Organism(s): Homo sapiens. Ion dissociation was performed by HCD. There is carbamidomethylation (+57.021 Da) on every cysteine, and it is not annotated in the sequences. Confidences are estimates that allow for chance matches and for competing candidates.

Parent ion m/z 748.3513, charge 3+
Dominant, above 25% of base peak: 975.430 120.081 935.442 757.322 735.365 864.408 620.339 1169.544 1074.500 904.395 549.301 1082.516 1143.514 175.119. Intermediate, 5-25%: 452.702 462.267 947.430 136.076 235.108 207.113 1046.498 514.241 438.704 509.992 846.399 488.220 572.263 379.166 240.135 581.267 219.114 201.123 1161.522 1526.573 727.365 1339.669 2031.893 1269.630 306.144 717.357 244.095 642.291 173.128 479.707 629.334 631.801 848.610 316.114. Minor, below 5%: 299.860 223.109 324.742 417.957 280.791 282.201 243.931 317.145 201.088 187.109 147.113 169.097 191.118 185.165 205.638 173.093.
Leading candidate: RGANDQDFAVSFAEDASSSLR (very high)
Modifications: none
Chemical formula: C93H143N29O36
Theoretical neutral mass: 2242.0251 Da
Intensity explained: 89%
Backbone bonds with an ion: 14 of 20
Protein: Defensin-6 (DEFA6, Q01524)
Position in protein: 42-62
Order taken from the database: R1-D5, S18-L20
Ion assignments: 175.12 -> y(1), 462.27 -> y(4), 549.30 -> y(5), 620.34 -> y(6), 735.37 -> y(7), 864.41 -> y(8), 935.44 -> y(9), 1082.52 -> y(10), 1169.54 -> y(11), 514.24 -> b(5), 642.29 -> b(6), 757.32 -> b(7), 379.17 -> b(7)^2+, 904.40 -> b(8), 452.70 -> b(8)^2+, 975.43 -> b(9), 488.22 -> b(9)^2+, 1074.50 -> b(10), 1161.52 -> b(11), 581.27 -> b(11)^2+, 717.36 -> y(7)-H2O, 846.40 -> y(8)-H2O, 479.71 -> b(9)-NH3^2+, 1143.51 -> b(11)-H2O, 572.26 -> b(11)-H2O^2+, 947.43 -> a(9), 1046.50 -> a(10), 169.10 -> int. VS-H2O, 173.09 -> int. AE-CO, 173.13 -> int. SL-CO, 187.11 -> int. VS, 191.12 -> int. FA-CO, 201.09 -> int. AE, 201.12 -> int. SL, 207.11 -> int. SF-CO, 219.11 -> int. FA, 235.11 -> int. SF, 244.10 -> int. DQ, 306.14 -> int. SFA, 316.11 -> int. AED, 120.08 -> F immonium